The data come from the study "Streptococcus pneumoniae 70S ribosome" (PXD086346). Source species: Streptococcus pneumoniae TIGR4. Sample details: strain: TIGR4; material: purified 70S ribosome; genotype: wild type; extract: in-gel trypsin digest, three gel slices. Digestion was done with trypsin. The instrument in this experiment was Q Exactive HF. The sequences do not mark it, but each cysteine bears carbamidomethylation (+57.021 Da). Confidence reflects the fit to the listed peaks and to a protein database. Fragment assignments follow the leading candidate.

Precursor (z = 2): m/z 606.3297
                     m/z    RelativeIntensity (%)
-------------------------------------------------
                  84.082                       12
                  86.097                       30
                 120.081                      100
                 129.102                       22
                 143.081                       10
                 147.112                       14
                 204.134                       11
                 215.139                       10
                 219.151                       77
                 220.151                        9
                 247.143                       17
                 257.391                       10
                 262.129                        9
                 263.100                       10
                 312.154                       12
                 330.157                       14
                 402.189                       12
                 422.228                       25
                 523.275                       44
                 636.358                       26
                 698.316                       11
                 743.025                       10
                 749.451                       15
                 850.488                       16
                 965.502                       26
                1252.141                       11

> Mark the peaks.
y1+ (147.112) | y4+ (422.228) | y5+ (523.275) | y6+ (636.358) | y7+ (749.451) | y8+ (850.488) | y9+ (965.502) | b2+ (247.143) | y1-H2O+ (129.102) | a2+ (219.151) | int. TL (215.139) | immonium K-NH3 (84.082) | immonium L/I (86.097) | immonium F (120.081)

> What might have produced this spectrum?
VFDTLITSTSK
Confidence: 0.99

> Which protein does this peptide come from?
Energy-coupling factor transporter ATP-binding protein EcfA2 (ecfA2, Q97N51), residues 66 to 76.